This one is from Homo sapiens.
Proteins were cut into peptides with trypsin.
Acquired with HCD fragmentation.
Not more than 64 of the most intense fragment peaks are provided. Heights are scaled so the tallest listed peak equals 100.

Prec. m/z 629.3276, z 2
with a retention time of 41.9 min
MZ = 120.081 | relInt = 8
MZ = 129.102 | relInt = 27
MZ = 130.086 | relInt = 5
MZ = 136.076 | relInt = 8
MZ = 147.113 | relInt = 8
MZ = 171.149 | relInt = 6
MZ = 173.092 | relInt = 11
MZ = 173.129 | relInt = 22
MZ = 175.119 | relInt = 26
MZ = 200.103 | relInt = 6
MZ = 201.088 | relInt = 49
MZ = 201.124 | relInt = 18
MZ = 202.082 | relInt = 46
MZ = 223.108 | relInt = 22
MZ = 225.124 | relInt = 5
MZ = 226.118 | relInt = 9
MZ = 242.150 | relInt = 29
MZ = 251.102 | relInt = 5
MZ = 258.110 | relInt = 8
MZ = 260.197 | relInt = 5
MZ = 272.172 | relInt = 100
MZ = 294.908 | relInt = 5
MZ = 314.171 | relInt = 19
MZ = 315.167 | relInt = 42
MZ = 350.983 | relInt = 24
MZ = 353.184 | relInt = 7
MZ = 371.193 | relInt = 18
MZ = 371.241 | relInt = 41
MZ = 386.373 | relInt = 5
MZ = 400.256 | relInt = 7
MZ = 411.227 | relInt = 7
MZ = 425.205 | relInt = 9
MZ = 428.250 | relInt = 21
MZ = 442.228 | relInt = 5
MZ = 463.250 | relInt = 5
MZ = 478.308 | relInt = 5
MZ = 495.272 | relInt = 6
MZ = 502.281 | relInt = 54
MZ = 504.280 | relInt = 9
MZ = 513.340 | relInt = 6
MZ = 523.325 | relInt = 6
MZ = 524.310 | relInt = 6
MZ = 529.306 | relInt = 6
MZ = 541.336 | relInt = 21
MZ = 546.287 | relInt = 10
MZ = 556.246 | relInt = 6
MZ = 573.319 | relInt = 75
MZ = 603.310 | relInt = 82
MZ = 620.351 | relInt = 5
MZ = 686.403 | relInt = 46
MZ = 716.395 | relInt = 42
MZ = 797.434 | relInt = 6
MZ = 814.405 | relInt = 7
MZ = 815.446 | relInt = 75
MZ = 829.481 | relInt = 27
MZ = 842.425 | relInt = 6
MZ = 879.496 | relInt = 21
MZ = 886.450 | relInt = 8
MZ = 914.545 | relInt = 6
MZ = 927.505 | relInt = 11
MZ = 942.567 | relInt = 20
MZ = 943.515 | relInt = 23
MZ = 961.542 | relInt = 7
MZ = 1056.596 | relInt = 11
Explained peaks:
mz,ion
175.119,y1
272.172,y2
371.241,y3
502.281,y4
573.319,y5
686.403,y6
815.446,y7
1056.596,y9
201.088,b2
314.171,b3
442.228,b4
797.434,y7-H2O
463.250,y8-H2O^2
425.205,b4-NH3
173.092,a2
242.150,internal IQ
258.110,internal QE
353.184,internal EIQ-H2O
371.193,internal EIQ
Peptide: AEIQELAMVPR with an M+1 precursor, 85%
Matched intensity: 48%
Bond coverage: 9 of 10
Taxon: Homo sapiens